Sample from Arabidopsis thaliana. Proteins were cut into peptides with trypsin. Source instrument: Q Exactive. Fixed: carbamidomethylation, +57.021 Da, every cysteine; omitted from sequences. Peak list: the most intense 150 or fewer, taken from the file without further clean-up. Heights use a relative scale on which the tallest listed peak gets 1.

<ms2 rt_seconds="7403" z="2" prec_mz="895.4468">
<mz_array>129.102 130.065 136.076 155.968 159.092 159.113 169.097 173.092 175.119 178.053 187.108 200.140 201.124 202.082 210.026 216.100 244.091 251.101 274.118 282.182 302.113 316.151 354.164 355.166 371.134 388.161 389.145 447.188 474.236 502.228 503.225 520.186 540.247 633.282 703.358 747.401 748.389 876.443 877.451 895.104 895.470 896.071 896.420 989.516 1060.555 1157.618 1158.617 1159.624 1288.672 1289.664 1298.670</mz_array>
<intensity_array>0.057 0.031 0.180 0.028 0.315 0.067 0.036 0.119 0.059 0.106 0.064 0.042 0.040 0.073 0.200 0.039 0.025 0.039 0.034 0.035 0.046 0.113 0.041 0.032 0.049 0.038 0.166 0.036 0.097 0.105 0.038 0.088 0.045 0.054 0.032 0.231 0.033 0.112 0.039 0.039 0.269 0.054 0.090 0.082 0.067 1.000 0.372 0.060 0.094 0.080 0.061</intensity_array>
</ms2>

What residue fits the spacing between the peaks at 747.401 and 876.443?
For a gap of 129.042, the match is glutamate (E), with residue mass 129.043.

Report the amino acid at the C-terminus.
That is arginine (R).

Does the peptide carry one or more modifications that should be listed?
No reportable modification.

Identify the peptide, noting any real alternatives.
{"ISDWMPAIEPTSSISR": "99%"}

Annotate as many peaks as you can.
y1 (175.119), y7 (747.401), y8 (876.443), y11 (1157.618), b2 (201.124), b3 (316.151), b4 (502.228), a4 (474.236), PA internal (169.097), DW-CO internal (274.118), PAI internal (282.182), DW internal (302.113), SDW-H2O internal (371.134), SDW internal (389.145), SDWM internal (520.186), imm. W (159.092), y8 13C (877.451), y11 13C (1158.617), y11 13C2 (1159.624)

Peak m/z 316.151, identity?
The ion at m/z 316.151 is b3, corresponding to the first 3 residues (ISD), charge 1+.

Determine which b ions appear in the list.
b2, b3 and b4.

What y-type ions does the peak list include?
y1, y7, y8 and y11.

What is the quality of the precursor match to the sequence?
Calc. m/z 895.4431, error +4.1 ppm.